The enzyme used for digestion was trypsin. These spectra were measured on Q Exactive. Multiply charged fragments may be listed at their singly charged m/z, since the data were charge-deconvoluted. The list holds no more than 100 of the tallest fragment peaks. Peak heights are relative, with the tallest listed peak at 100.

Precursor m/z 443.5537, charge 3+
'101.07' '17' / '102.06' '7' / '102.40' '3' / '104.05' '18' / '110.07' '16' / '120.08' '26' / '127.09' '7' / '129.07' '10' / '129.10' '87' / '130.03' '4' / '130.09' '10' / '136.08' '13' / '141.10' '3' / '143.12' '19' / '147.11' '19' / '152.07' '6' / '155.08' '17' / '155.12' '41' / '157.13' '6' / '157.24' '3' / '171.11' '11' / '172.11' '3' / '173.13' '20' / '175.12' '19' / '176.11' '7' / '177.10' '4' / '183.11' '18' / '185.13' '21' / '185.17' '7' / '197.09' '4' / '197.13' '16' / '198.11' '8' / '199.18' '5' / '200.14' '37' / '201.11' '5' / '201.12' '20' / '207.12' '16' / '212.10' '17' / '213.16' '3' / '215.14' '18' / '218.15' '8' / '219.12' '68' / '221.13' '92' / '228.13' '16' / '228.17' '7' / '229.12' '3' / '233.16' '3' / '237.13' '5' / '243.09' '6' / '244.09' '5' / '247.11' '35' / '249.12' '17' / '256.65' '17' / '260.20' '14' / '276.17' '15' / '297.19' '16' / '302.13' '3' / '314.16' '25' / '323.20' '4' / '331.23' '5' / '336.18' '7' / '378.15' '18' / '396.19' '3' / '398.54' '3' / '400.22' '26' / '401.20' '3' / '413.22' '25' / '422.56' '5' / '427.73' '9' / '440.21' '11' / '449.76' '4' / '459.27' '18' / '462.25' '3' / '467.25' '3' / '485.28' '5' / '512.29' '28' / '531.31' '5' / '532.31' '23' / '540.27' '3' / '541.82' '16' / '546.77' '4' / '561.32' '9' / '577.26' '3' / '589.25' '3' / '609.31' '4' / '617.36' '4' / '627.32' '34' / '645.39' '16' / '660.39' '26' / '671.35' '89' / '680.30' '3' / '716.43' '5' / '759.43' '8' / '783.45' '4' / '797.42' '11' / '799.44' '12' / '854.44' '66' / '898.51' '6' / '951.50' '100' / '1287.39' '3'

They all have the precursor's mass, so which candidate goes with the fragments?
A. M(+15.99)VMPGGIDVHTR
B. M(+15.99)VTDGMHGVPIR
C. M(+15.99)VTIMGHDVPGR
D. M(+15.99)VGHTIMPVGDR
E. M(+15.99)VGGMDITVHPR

M(+15.99)VMPGGIDVHTR, choice A. Ion types: b and y; matched: 14 for A, 2 for B, 2 for C, 2 for D and 2 for E.

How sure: firm, 98%
Peak assignments: 951.50 is y9, 219.12 is a2, 854.44 is y8, 247.11 is b2, 627.32 is y5, 512.29 is y4, 413.22 is y3, 314.16 is b3-64, 175.12 is y1, 378.15 is b3, 104.05 is imm M, 183.11 is b2-64, 212.10 is int. PGG, 256.65 is y4(2+), 207.12 is y3(2+), 228.13 is int. GGI, 110.07 is imm H, 276.17 is y2, 440.21 is int. PGGID, 797.42 is y7, 427.73 is y8(2+), 198.11 is y3-18(2+), 609.31 is y5-18, 467.25 is y9-18(2+), 396.19 is y3-17, 589.25 is b6